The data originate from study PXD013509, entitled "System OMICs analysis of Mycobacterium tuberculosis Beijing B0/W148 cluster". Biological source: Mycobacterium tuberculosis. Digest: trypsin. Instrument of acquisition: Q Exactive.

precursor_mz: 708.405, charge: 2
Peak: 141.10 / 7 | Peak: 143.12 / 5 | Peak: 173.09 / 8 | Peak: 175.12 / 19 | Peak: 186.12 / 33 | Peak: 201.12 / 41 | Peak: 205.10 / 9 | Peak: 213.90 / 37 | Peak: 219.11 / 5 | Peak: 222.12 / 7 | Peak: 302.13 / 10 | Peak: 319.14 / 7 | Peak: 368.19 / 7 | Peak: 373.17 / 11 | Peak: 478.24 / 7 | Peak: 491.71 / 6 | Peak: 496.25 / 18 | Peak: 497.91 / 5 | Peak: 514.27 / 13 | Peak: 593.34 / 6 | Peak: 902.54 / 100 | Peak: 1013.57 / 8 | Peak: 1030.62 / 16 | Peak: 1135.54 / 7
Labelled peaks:
| m/z | ion |
|---|---|
| 173.09 | a2 |
| 175.12 | y1 |
| 368.19 | b4-18 |
| 496.25 | b5-18 |
| 514.27 | b5 |
| 593.34 | y5 |
| 902.54 | y8 |
| 1013.57 | y9-17 |
| 1030.62 | y9 |
Putative peptide: EAGKQPVLYVVGR (90%)
Chemical formula: C64H106N18O18
Explained intensity: 50%
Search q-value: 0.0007
Source protein: ATP synthase gamma chain (atpG, P9WPU9)
Protein positions: 109-121
Organism: Mycobacterium tuberculosis
Measured neutral mass: 1414.795 Da